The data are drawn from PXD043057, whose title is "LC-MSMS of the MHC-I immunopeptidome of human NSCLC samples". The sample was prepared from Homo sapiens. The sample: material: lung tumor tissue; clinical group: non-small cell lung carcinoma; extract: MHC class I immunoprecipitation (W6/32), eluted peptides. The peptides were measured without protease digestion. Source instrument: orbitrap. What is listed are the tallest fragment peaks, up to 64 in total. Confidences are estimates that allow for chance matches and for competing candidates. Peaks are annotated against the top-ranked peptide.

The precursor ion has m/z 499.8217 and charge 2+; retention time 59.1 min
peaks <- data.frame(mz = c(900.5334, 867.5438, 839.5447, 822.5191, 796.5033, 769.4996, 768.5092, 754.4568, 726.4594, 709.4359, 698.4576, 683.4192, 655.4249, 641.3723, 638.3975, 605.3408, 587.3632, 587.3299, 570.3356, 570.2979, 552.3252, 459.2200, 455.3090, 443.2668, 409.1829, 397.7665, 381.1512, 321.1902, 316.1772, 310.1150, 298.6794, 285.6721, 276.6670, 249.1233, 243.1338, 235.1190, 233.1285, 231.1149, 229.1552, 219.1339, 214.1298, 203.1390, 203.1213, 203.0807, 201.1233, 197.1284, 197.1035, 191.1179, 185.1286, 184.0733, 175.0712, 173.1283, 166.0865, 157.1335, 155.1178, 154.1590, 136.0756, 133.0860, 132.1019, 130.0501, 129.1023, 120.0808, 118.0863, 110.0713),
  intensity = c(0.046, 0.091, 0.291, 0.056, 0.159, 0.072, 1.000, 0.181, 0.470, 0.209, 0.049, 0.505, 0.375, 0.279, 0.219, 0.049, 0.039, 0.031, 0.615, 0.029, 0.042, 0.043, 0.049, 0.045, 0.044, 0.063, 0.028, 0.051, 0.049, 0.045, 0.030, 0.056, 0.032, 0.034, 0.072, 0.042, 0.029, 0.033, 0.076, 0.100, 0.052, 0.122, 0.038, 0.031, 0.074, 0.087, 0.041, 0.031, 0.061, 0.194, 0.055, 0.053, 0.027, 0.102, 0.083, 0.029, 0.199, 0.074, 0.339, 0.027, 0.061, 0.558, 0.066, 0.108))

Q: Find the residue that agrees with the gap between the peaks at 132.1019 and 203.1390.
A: The gap is 71.0371, which matches alanine (A), residue mass 71.0371.

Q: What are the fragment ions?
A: 132.1019 is y1 +I | 203.1390 is y2 +A | 214.1298 is b2 +GR | 455.3090 is b4 +LK | 570.3356 is b5 +D | 285.6721 is b5 2+ | 683.4192 is b6 +I | 796.5033 is b7 +L | 867.5438 is b8 +A | 185.1286 is y2-H2O | 197.1035 is b2-NH3 | 552.3252 is b5-H2O | 276.6670 is b5-H2O 2+ | 655.4249 is a6 | 768.5092 is a7 | 839.5447 is a8

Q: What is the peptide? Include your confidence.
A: GRLKDILAI, almost certain, 99%

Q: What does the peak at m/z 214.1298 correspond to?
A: That peak, m/z 214.1298, is b2: the first 2 residues (GR), charge 1+.

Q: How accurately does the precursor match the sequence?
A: Theoretical m/z 499.8215; mass error +0.4 ppm.

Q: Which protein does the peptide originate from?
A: Rho guanine nucleotide exchange factor 18 (ARHGEF18, Q6ZSZ5), residues 698 to 706.

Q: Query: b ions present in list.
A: b2, b4, b5, b6, b7 and b8.